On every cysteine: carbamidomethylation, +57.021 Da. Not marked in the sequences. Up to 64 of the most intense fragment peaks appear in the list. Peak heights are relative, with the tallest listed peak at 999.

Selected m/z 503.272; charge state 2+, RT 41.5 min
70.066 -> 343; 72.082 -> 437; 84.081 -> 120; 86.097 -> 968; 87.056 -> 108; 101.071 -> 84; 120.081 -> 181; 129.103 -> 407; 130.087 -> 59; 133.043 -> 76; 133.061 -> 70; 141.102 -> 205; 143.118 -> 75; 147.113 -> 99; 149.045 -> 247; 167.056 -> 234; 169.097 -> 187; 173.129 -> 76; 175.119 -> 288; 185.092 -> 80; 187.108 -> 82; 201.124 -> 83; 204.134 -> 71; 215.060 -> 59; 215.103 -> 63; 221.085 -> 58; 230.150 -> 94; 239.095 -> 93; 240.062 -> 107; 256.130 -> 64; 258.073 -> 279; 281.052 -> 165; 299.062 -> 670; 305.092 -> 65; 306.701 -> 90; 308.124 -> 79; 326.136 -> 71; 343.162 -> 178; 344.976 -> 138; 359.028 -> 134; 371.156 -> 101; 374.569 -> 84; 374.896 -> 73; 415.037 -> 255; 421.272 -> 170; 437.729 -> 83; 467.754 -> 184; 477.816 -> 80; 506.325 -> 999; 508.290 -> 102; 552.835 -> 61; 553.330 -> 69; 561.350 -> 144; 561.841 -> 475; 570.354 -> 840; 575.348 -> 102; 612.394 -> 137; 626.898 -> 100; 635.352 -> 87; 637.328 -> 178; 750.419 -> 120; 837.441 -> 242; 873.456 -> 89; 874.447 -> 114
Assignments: 175.119 -> y1 +R; 508.290 -> y4 +YVA; 637.328 -> y5 +E; 750.419 -> y6 +I; 837.441 -> y7 +S; 467.754 -> y8++ +P; 169.097 -> b2 +AP; 256.130 -> b3 +S; 141.102 -> a2; 70.066 -> immonium P; 72.082 -> immonium V; 86.097 -> immonium L/I
Best match: APSIEYVAR, 90%
Formula: C45H72N12O14
Theoretical neutral mass: 1004.5291 Da
Bond coverage: 6 of 8
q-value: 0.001
Protein's organism: Ectocarpus siliculosus
Specificity: one end was not made by the enzyme
Order not fixed by the main ion series: Y6-A8

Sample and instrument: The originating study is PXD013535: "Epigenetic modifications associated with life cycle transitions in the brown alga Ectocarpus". In terms of species, the sample is from Ectocarpus siliculosus. The sample: strain: Ec32; material: histones from isolated nuclei; extract: acid-extracted histones, SDS-PAGE gel band, protease digest. Enzyme used for proteolysis: trypsin. Mass spectrometer: Q Exactive HF-X. Fragmentation method: HCD.